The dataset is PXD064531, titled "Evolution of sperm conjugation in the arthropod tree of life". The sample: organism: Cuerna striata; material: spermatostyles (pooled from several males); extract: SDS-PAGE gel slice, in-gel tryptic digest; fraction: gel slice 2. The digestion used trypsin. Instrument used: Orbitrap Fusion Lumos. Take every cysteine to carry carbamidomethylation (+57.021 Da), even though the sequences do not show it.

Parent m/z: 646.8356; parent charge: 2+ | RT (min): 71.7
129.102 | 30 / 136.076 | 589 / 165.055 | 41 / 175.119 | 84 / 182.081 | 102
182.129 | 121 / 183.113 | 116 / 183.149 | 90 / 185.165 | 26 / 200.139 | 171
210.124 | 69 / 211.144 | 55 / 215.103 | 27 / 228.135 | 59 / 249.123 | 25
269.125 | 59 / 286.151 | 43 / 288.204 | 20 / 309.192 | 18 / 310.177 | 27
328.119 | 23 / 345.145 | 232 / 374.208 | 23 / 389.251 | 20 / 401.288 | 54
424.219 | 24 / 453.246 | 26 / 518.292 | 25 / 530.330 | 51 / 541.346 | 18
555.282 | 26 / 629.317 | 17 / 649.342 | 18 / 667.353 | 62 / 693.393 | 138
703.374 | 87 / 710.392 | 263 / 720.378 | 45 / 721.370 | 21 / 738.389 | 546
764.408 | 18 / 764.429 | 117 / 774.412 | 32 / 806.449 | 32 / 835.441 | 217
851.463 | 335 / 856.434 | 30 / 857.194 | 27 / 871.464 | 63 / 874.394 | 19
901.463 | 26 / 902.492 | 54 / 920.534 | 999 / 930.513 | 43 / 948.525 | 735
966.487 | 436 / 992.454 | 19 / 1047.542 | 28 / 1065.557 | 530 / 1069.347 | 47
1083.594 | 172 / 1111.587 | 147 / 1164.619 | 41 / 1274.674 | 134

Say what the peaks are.
182.081 → y1 +Y
345.145 → y2 +Y
555.282 → y4 +PI
286.151 → b2 +ER
667.353 → b7
738.389 → b8 +A
835.441 → b9 +P
948.525 → b10 +I
1111.587 → b11 +Y
269.125 → b2-NH3
649.342 → b7-H2O
720.378 → b8-H2O
930.513 → b10-H2O
710.392 → a8
920.534 → a10
1083.594 → a11
228.135 → internal GIG
374.208 → internal PIY
453.246 → internal PGIGGA
136.076 → imm(Y)

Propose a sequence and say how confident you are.
  ERPGIGGAPIYY [99%]